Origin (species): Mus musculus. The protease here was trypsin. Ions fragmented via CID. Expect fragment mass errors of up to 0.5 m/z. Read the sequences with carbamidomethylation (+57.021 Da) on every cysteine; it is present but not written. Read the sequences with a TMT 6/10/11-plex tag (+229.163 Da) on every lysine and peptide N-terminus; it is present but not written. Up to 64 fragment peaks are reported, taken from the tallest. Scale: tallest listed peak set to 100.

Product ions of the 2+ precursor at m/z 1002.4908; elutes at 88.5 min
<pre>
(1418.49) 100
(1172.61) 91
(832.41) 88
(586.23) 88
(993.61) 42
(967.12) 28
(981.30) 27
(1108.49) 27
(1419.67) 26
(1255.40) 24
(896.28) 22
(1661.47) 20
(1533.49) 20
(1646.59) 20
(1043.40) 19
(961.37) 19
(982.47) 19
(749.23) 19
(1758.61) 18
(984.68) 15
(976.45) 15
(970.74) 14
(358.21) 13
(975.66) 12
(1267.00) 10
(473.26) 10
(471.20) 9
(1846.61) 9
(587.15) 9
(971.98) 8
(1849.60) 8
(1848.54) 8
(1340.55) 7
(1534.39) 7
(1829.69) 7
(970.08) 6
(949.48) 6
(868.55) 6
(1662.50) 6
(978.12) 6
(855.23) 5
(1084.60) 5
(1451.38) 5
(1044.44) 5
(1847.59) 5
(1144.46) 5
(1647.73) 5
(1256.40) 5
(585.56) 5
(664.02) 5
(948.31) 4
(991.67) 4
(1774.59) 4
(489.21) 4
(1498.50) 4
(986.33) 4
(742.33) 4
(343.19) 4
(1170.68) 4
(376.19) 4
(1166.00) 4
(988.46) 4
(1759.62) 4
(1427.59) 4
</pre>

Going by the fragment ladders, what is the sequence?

The uncharged mass of the precursor at m/z 1002.4908 (2+) is 2002.967 Da.

The y series is read from the C-terminus and starts from water plus a proton (19.018):
y(n) 832.41: +813.39 = residues left unassigned
y(n) 961.37: +128.96 = E
y(n) 1108.49: +147.12 = F
y(n) 1255.40: +146.91 = F
y(n) 1418.49: +163.09 = Y
y(n) 1533.49: +115.00 = D
y(n) 1646.59: +113.10 = L/I
Difference between MH+ and the last y ion: 357.38 = Q with the terminal +229.16

b series, reading in from the N-terminus, initial value a proton (1.007):
b1 358.21: +357.20 = Q with the terminal +229.16
b2 471.20: +112.99 = L/I
b3 586.23: +115.03 = D
b4 749.23: +163.00 = Y
b5 896.28: +147.05 = F
b6 1043.40: +147.12 = F
b7 1172.61: +129.21 = E
b9 1340.55: +167.94 = maybe A + P; order not shown
b10 1427.59: +87.04 = S
b11 1498.50: +70.91 = A
b13 1758.61: +260.11 = maybe E + M, or F + L/I, or L/I + M(+15.99), or P + Y; order not shown
b14 1829.69: +71.08 = A
What remains between the final b ion and the whole peptide (MH+, less water)? 156.27 = R

That gives QLDYFFE<167.94>SA<260.11>AR; these steps do not settle the rest. Read L as L or I.

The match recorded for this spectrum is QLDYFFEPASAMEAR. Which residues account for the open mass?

Gap 167.94 -> PA (168.090)
Gap 260.11 -> ME (260.083)
Calculated mass 2002.966 Da; observed 2002.967 Da.

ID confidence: 99%
Annotation: b1 at 358.21, b2 at 471.20, y4-NH3 at 489.21, b3 at 586.23, b3 M+1 at 587.15, b4 at 749.23, y8 at 832.41, b5 at 896.28, y9 at 961.37, prec-H2O++ at 993.61, b6 at 1043.40, b6 M+1 at 1044.44, y10 at 1108.49, a7 at 1144.46, b7 at 1172.61, y11 at 1255.40, y11 M+1 at 1256.40, b9 at 1340.55, y12 at 1418.49, y12 M+1 at 1419.67, b10 at 1427.59, b11 at 1498.50, y13 at 1533.49, y13 M+1 at 1534.39, y14 at 1646.59, y14 M+1 at 1647.73, b13 at 1758.61, b13 M+1 at 1759.62, b14 at 1829.69